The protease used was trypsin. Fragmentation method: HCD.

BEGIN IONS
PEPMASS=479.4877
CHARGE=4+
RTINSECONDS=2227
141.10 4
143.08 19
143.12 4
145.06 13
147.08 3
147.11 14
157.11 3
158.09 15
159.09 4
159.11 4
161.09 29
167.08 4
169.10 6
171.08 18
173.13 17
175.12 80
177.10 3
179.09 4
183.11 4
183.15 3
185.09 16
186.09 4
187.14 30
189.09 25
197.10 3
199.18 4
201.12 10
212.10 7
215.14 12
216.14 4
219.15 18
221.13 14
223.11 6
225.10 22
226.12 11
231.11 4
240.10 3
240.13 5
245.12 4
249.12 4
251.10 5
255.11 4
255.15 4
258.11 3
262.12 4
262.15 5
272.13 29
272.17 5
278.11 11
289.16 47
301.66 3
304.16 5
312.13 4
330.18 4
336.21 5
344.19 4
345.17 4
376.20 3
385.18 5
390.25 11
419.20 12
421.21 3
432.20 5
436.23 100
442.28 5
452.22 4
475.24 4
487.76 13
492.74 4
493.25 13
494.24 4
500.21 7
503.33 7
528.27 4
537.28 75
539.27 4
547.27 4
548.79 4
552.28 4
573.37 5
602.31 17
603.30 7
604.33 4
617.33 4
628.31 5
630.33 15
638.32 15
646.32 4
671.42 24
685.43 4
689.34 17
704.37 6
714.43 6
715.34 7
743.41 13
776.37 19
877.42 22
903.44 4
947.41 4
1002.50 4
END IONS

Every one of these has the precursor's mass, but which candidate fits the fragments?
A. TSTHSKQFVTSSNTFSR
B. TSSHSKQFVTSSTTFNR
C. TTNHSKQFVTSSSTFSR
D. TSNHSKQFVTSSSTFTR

B

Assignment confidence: confident
Marked peaks:
| m/z | ion |
|---|---|
| 436.23 | y3 |
| 175.12 | y1 |
| 537.28 | y4 |
| 289.16 | y2 |
| 161.09 | a2 |
| 272.13 | y2-NH3 |
| 189.09 | b2 |
| 225.10 | internal SH |
| 171.08 | b2-H2O |
| 173.13 | internal VT-CO |
| 158.09 | y1-NH3 |
| 638.32 | y5 |
| 419.20 | y3-NH3 |
| 201.12 | internal VT |
| 500.21 | b5 |
| 628.31 | b6 |
| 312.13 | internal SSH |
| 903.44 | b8 |
| 475.24 | precursor-NH3^4 |
| 547.27 | y14^3 |
| 552.28 | b10^2 |
| 183.11 | internal VT-H2O |
| 1002.50 | b9 |
| 492.74 | b9-H2O^2 |
| 262.12 | internal FN |
| 216.14 | internal SK |
| 452.22 | b8^2 |
| 197.10 | internal SH-CO |
| 258.11 | b3-H2O |
| 157.11 | y1-H2O |